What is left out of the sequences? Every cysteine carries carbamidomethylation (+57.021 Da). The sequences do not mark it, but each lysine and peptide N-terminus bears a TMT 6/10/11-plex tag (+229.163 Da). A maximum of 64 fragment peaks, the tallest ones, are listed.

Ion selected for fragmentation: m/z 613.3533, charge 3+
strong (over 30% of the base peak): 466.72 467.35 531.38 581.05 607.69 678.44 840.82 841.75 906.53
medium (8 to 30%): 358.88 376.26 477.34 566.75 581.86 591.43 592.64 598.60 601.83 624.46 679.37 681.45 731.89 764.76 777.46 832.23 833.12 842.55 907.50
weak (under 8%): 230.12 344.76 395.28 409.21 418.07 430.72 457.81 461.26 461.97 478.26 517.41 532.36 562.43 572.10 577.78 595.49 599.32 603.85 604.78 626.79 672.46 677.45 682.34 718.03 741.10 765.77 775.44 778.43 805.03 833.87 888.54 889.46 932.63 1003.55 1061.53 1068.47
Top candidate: KETDEVSNTK (confident, 99%)
Mods: only the fixed ones
Chemical formula: C70[13C]12H139N16[15N]3O27
Theoretical neutral mass: 1837.0401 Da
Mass error: -1.1 ppm
Cleavages seen: 7 of 9
Protein: Protein PRRC2C (PRRC2C, Q9Y520)
Protein positions: 365-374
Protein's organism: Homo sapiens
Precursor neutral mass: 1837.038 Da
Ions assigned: 358.88 is b2^2, 376.26 is y1, 466.72 is b4^2, 477.34 is y2, 478.26 is y2+i, 531.38 is b5^2, 581.05 is b6^2, 591.43 is y3, 607.69 is precursor-H2O^3, 624.46 is b7^2, 678.44 is y4, 679.37 is y4+i, 681.45 is b8^2, 731.89 is b9^2, 777.46 is y5, 778.43 is y5+i, 888.54 is y6-H2O, 889.46 is y6-NH3, 906.53 is y6, 907.50 is y6+i, 932.63 is b4, 1003.55 is y7-H2O, 1061.53 is b5

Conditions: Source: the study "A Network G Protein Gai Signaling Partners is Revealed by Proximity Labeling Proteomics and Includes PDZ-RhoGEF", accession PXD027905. Organism of origin: Homo sapiens. Enzyme: trypsin. Run on Orbitrap Fusion, fragmented with CID. Fragment tolerance: 0.5 m/z.